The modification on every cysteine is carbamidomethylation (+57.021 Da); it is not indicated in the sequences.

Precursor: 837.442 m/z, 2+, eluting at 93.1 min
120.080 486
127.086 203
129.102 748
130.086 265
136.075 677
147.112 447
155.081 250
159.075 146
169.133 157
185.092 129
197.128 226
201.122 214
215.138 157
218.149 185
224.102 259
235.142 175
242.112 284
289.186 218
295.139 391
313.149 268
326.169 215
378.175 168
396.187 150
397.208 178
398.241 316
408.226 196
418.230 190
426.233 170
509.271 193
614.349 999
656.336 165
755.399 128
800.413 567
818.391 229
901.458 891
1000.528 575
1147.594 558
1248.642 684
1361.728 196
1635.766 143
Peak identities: y1+ = 147.112, y2+ = 218.149, y3+ = 289.186, y4+ = 418.230, y6+ = 614.349, y8+ = 800.413, y9+ = 901.458, y10+ = 1000.528, y11+ = 1147.594, y12+ = 1248.642, y13+ = 1361.728, b2+ = 155.081, b3+ = 242.112, b4+ = 313.149, b5+ = 426.233, y1-H2O+ = 129.102, y1-NH3+ = 130.086, y2-NH3+ = 201.122, b3-H2O+ = 224.102, b4-H2O+ = 295.139, b5-H2O+ = 408.226, b6-H2O+ = 509.271, b7-H2O+ = 656.336, b8-H2O+ = 755.399, a2+ = 127.086, a5+ = 398.241, int SA = 159.075, int PV-CO = 169.133, int PS = 185.092, int PV = 197.128, int LT = 215.138, int EPV = 326.169, int PVEA = 397.208, immonium F = 120.080
Putative peptide: GPSALTFVTGEPVEAAK
Confidence in the match: 0.99
Could also be: n/a
Modifications: none
Share of listed intensity explained: 88%
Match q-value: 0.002
Termini: one end was not made by the enzyme

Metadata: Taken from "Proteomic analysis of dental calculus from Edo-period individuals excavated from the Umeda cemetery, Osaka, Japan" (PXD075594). Sample conditions: organism: Homo sapiens; material: dental calculus (archaeological). For digestion, trypsin was used. Spectra from Q Exactive Plus, fragmentation method HCD.